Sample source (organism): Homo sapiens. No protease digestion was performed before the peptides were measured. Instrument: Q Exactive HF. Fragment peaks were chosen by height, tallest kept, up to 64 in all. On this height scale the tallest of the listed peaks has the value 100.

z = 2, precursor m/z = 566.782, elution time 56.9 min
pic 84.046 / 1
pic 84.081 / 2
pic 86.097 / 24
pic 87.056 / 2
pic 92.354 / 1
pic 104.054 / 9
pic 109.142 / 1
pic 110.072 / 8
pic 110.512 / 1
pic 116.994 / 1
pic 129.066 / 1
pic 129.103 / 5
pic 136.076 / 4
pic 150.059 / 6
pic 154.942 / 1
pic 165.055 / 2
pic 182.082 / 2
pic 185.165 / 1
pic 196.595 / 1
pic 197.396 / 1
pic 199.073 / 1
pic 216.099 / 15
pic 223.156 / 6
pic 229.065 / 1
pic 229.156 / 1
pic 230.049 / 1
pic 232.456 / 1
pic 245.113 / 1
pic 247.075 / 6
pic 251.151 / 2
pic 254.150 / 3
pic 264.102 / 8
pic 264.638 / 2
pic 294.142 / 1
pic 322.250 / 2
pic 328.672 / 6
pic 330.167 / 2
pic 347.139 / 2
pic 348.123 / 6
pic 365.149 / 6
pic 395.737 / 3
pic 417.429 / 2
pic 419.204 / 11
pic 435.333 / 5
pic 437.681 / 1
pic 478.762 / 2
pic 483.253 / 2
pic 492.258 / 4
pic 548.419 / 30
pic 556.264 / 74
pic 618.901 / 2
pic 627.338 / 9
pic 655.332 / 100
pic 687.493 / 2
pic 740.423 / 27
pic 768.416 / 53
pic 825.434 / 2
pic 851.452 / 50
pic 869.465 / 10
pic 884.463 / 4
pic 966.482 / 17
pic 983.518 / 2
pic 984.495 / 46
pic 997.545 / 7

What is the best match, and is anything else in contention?
RFDHVITNM
Assignment confidence: 99%

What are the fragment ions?
mz,ion
150.059,y1 +M
264.102,y2 +N
365.149,y3 +T
419.204,b3 +RFD
556.264,b4 +H
655.332,b5 +V
768.416,b6 +I
869.465,b7 +T
492.258,b8++ +N
247.075,y2-NH3
347.139,y3-H2O
348.123,y3-NH3
851.452,b7-H2O
966.482,b8-NH3
483.253,b8-H2O++
627.338,a5
740.423,a6
216.099,internal-TN
86.097,Imm-L/I
87.056,Imm-N
104.054,Imm-M
110.072,Imm-H

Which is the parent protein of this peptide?
Complement C1q subcomponent subunit B (C1QB, P02746), residues 141 to 149.

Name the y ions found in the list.
y1, y2 and y3.